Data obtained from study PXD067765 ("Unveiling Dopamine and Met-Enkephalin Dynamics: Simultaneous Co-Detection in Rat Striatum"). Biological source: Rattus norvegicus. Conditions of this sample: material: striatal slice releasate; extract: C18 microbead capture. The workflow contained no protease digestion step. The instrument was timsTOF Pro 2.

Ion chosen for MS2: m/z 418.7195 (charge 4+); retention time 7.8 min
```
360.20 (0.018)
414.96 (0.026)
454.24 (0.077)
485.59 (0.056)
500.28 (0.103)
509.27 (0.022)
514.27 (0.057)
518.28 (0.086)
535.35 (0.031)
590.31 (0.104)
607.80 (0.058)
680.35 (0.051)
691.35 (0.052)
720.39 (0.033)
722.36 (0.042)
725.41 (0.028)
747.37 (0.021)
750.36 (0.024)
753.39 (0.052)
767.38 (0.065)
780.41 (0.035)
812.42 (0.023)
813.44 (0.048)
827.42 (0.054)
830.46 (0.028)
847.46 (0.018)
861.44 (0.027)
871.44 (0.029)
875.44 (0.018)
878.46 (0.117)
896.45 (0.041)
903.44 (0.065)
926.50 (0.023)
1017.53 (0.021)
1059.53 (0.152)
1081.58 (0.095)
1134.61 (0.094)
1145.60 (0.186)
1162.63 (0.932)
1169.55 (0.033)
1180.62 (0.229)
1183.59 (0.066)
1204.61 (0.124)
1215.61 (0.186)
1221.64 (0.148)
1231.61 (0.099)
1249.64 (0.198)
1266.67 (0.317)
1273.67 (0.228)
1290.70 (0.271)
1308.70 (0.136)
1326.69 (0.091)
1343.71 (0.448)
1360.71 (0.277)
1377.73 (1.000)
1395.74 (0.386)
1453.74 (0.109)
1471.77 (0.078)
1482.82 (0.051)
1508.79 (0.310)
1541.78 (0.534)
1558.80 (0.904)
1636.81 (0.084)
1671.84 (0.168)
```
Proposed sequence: (+42.01)-ASQKRPSQRHGSKY - firm, 99%
Elemental formula: C70H114N26O22; Calculated monoisotopic mass: 1670.8601 Da; Share of listed intensity explained: 31%; Cleavages seen: 9 of 13; Organism: Rattus norvegicus; Order not shown by the fragments: P6-S7, G11-Y14
Labelled peaks: 454.24 y4, 747.37 y6, 780.41 b7-NH3, 875.44 y7, 1059.53 y9, 1081.58 b9, 1215.61 y10, 1326.69 y11-NH3, 1343.71 y11, 1453.74 y12-H2O, 1471.77 y12, 1541.78 y13-NH3, 1558.80 y13, 1671.84 precursor